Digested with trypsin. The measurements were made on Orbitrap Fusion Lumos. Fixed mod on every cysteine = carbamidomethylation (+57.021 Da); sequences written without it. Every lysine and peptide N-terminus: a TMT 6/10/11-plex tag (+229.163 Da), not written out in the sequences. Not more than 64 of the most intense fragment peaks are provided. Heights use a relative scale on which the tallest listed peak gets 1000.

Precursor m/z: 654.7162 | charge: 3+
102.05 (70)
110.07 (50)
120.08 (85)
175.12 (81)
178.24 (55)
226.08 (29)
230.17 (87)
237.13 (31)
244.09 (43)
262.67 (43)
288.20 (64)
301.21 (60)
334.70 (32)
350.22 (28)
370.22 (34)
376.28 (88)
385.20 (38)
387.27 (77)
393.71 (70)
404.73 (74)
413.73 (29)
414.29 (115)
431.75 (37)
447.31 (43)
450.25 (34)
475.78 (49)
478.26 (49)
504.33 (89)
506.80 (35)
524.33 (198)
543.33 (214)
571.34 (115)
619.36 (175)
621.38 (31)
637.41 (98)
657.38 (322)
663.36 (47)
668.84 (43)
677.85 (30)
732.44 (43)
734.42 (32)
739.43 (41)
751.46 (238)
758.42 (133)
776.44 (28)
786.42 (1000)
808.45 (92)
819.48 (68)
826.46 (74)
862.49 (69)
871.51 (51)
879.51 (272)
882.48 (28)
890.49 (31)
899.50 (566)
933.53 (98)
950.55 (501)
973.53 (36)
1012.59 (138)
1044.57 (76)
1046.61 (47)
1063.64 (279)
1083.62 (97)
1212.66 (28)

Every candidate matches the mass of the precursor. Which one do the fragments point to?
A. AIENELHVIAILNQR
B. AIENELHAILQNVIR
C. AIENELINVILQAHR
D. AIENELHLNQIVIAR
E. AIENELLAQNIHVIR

E = AIENELLAQNIHVIR. Matching b and y ions: 8 for A, 10 for B, 11 for C, 8 for D and 19 for E.

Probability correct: 99%
Labelled peaks:
| m/z | ion |
|---|---|
| 102.05 | E immonium |
| 110.07 | H immonium |
| 175.12 | y1 |
| 226.08 | int EN-H2O |
| 230.17 | cleaved tag |
| 237.13 | int HV |
| 244.09 | int EN |
| 262.67 | y4^2 |
| 288.20 | y2 |
| 301.21 | b1 |
| 350.22 | int IHV |
| 387.27 | y3 |
| 414.29 | b2 |
| 431.75 | y7-NH3^2 |
| 475.78 | y8^2 |
| 524.33 | y4 |
| 543.33 | b3 |
| 637.41 | y5 |
| 657.38 | b4 |
| 751.46 | y6 |
| 758.42 | a5 |
| 786.42 | b5 |
| 862.49 | y7-NH3 |
| 871.51 | a6 |
| 879.51 | y7 |
| 882.48 | b6-NH3 |
| 899.50 | b6 |
| 933.53 | y8-NH3 |
| 950.55 | y8 |
| 1012.59 | b7 |
| 1046.61 | y9-NH3 |
| 1063.64 | y9 |
| 1083.62 | b8 |